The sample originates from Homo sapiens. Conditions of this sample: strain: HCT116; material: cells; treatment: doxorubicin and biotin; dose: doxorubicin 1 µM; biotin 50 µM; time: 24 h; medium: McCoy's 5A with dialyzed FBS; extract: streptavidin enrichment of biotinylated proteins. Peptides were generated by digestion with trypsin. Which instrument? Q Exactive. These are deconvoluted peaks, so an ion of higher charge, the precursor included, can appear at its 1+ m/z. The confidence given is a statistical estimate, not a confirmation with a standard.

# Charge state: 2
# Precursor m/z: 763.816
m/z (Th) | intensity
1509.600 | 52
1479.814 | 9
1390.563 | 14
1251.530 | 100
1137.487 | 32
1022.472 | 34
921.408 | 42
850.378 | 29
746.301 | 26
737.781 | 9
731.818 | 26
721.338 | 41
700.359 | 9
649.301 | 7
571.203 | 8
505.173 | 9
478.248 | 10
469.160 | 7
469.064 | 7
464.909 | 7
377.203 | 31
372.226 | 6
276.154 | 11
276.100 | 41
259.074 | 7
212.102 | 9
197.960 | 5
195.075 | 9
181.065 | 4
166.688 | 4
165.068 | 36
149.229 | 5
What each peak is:
1251.530: y11
921.408: y8
276.100: b2
721.338: y6
1022.472: y9
1137.487: y10
377.203: y3
850.378: y7
731.818: precursor-CH4SO++
276.154: y2
478.248: y4
505.173: b4
212.102: b2-CH4SO
259.074: b2-NH3
Potential peptides:
- M[Oxidation]QNDTAENETTEK, probability 99%
Elemental formula: C58H95N17O29S | Theoretical neutral mass: 1525.6202 Da | Matched intensity: 65% | Bond coverage: 9 of 12 | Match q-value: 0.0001 | Source protein: Caldesmon (CALD1, Q05682) | Protein's organism: Homo sapiens | Residues whose order the peaks leave open: M1-Q2, N8-E9, E12-K13